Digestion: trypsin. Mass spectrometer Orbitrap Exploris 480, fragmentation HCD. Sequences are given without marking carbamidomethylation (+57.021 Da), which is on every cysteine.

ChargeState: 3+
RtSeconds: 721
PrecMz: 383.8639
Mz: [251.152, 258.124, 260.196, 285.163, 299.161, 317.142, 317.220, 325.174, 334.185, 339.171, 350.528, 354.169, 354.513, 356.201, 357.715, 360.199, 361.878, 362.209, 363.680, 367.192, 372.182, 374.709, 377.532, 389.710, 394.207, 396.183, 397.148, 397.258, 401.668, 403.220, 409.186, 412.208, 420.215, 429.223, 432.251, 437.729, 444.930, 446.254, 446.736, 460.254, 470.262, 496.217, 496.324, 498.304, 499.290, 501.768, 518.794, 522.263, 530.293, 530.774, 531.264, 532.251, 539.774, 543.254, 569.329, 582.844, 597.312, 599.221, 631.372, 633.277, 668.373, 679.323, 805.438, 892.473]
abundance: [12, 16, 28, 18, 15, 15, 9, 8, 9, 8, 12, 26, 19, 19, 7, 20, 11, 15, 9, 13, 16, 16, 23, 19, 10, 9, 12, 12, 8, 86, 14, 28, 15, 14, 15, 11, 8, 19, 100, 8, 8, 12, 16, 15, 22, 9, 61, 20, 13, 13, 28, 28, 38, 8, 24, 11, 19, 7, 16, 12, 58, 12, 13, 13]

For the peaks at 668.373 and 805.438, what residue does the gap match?
The gap comes to 137.065. The residue that fits is histidine (H), residue mass 137.059.

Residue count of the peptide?
Its length is 10 residues.

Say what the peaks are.
y8²⁺ 446.736; y7²⁺ 403.220; y6 668.373; y9²⁺ 539.774; y2 260.196; y9-NH3²⁺ 531.264; y4 496.324; b2 258.124; internal HGDV 409.186; y8 892.473; y9-H2O²⁺ 530.774; y7 805.438; y3 397.258; internal SHGD 397.148; y8-H2O²⁺ 437.729

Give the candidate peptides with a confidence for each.
AWSHGDVHLK (99%)

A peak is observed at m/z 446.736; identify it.
The ion y8²⁺ accounts for m/z 446.736: the last 8 residues (SHGDVHLK), charge 2+.

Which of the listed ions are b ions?
b2.